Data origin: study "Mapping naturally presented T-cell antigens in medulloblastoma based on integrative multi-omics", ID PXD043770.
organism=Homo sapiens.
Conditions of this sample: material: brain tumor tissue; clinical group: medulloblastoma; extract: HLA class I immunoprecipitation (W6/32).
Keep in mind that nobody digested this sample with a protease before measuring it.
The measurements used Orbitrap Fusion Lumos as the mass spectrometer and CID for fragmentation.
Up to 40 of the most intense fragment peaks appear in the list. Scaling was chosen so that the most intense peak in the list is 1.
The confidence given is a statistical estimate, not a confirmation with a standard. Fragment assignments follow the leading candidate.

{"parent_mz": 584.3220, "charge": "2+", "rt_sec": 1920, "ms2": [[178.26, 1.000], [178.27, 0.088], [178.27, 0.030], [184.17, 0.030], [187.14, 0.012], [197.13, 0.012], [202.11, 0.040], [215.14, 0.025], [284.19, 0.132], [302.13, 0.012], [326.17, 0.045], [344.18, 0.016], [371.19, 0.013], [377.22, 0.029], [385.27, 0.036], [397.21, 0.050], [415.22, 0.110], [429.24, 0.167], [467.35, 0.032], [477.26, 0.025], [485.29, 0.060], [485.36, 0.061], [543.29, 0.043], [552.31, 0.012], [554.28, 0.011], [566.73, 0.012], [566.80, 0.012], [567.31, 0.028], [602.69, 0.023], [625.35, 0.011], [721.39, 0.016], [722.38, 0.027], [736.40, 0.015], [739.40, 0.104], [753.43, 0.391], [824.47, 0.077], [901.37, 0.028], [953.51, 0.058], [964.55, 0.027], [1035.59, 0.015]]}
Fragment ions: y(4) = 429.24; y(5) +N = 543.29; y(7) +PL = 753.43; y(7)++ = 377.22; y(8) +A = 824.47; y(9) +E = 953.51; y(9)++ = 477.26; b(2) +LT = 215.14; b(3) +E = 344.18; b(4) +A = 415.22; b(6) +PL = 625.35; b(7) +N = 739.40; b(9) +PK = 964.55; b(10) +A = 1035.59; y(7)-NH3 = 736.40; b(2)-H2O = 197.13; b(3)-H2O = 326.17; b(4)-H2O = 397.21; b(7)-H2O = 721.39; b(7)-NH3 = 722.38; a(2) = 187.14; internal-TEA = 302.13
Sequence: LTEAPLNPKAN, 99%
Calculated mass: 1166.6295 Da; Error: -0.1 ppm; Backbone bonds with an ion: 7 of 10; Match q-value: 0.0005